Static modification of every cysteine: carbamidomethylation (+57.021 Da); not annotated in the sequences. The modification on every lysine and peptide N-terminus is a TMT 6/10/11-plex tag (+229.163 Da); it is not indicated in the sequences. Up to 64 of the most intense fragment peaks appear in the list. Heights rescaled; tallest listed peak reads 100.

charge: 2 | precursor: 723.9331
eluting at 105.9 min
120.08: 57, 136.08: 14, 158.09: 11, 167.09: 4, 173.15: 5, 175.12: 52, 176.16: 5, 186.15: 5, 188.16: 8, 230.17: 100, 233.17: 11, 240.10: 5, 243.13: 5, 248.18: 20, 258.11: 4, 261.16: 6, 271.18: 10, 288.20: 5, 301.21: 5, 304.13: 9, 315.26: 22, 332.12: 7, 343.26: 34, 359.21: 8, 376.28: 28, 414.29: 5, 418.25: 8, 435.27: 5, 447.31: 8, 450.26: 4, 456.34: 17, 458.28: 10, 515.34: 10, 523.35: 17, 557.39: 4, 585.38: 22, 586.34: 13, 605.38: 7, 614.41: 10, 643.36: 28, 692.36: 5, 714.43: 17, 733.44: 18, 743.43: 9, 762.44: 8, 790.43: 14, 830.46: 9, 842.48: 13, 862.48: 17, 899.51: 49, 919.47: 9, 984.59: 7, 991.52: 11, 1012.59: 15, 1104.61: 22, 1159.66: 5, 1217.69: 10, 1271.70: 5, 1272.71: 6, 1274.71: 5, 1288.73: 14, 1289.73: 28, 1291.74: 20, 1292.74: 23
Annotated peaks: y1 +R = 175.12, y2 +L = 288.20, y3 +F = 435.27, y5 +GI = 605.38, y6 +Q = 733.44, y7 +E = 862.48, y8 +E = 991.52, y9 +L = 1104.61, b1 +L = 343.26, b2 +L = 456.34, b3 +E = 585.38, b4 +E = 714.43, b5 +Q = 842.48, b6 +G = 899.51, b7 +I = 1012.59, b8 +F = 1159.66, y1-NH3 = 158.09, y2-NH3 = 271.18, y3-NH3 = 418.25, a1 = 315.26, a3 = 557.39, a7 = 984.59, internal IF-CO = 233.17, internal EQ-H2O = 240.10, internal LE = 243.13, internal EQ = 258.11, internal IF = 261.16, F immonium = 120.08, cleaved tag = 230.17
Shortlist:
- LLEEQGIFLR: near certain, 99%
Modified residues: only the fixed ones; Error: +4.9 ppm; Backbone bonds with an ion: 9 of 9; Precursor neutral mass: 1445.852 Da
Probably co-isolated: EVQGFESSTFSGYFK, 3+, precursor 724.38. Ions: y1 = 376.28, b2 = 458.28, y2 = 523.35, b3 = 586.34, b4 = 643.36, y4 = 743.43, b5 = 790.43, y5 = 830.46, b6 = 919.47

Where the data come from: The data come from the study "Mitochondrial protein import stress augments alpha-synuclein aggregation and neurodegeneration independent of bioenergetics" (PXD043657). Species sampled: Mus musculus. Sample details: material: spinal cord, Triton X-100 insoluble fraction; extract: 0.5% Triton X-100 insoluble fraction. Proteins were proteolysed with trypsin. Source instrument: Orbitrap Fusion Lumos.